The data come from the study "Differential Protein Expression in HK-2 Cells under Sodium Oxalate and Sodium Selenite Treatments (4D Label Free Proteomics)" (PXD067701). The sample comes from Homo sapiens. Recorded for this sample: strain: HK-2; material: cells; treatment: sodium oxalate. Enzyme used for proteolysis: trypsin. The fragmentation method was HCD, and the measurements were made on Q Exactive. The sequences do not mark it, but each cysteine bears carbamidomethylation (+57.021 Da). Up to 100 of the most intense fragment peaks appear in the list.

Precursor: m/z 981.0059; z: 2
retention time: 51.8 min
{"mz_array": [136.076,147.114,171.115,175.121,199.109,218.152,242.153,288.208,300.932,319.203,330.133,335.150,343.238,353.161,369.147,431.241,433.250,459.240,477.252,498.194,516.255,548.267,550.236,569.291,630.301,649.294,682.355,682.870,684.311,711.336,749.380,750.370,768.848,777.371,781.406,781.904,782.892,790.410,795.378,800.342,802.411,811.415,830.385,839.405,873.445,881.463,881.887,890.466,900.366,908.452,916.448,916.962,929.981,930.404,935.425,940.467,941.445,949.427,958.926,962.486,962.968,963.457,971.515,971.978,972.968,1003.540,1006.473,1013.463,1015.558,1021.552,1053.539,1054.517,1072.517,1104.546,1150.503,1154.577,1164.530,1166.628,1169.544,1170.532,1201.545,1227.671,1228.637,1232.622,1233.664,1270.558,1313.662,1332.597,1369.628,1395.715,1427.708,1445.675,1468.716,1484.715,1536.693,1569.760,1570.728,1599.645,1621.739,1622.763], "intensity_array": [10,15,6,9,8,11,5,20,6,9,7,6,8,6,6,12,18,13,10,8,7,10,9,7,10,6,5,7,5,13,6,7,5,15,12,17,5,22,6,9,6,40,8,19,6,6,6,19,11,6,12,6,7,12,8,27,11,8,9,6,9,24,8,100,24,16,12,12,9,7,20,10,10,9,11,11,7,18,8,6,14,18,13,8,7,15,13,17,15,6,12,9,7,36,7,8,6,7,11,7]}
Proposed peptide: EPIHGNFLLTGAYDNTAK (prob. 99%)
Molecular formula: C88H133N23O28 | Backbone bonds with an ion: 14 of 17 | Protein: U4/U6 small nuclear ribonucleoprotein Prp4 (PRPF4, O43172) | Protein positions: 458-475 | Peptide ends: one end was not made by the enzyme | Order taken from the database: E1-I3, G11-A12
What each peak is:
  971.978 precursor-H2O 2+
  811.415 y15 2+
  1484.715 y14
  1053.539 y10
  890.466 b8-H2O
  839.405 y8
  1166.628 y11
  433.250 y4
  1003.540 b9-H2O
  147.114 y1
  777.371 b7-H2O
  1313.662 y12
  711.336 y6
  459.240 b4-H2O
  1427.708 y13
  218.152 y2
  630.301 b6-H2O
  477.252 b4
  548.267 y5
  136.076 imm(Y)
  319.203 y3
  199.109 a2
  1232.622 b12-H2O
  516.255 b5-H2O
  1021.552 b9
  908.452 b8
  802.411 y15-H2O 2+
  1395.715 b13-H2O
  795.378 b7